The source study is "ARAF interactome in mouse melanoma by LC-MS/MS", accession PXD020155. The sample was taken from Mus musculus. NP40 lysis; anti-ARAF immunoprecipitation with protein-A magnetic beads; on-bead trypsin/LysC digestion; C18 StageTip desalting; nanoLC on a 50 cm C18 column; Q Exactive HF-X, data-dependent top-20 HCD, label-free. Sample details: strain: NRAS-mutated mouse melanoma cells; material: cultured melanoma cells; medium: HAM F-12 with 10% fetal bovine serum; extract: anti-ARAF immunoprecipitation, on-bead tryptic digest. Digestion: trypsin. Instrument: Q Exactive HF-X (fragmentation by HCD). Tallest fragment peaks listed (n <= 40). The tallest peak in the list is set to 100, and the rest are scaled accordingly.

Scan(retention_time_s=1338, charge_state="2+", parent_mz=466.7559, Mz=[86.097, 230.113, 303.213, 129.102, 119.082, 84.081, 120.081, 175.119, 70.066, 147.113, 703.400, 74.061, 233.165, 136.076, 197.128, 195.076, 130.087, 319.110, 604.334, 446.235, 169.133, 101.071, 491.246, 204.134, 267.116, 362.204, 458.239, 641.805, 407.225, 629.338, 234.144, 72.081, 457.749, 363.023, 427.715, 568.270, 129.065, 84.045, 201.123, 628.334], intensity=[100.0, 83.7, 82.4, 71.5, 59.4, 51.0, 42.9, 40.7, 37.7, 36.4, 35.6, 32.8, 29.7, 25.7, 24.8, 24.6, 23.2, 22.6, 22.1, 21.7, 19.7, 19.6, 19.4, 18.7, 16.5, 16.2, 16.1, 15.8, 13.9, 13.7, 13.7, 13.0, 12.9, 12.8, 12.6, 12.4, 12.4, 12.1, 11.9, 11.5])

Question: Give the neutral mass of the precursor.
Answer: 931.497 Da, from (m/z − 1.00728) × 2.

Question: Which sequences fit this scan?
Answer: TQVLEQSK
Confidence in the match: 0.99
Lower-ranked matches: n/a

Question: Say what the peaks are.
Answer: immonium V at 72.081, a1 at 74.061, immonium E-H2O at 84.045, immonium K-NH3 at 84.081, immonium L/I at 86.097, immonium Q at 101.071, y1-H2O at 129.102, y1-NH3 at 130.087, y1 at 147.113, b2 at 230.113, y2 at 234.144, y3 at 362.204, y7-H2O++ at 407.225, p-H2O++ at 457.749, p-NH3++ at 458.239, y4 at 491.246, y5 at 604.334, y6 at 703.400

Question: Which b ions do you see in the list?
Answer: b2.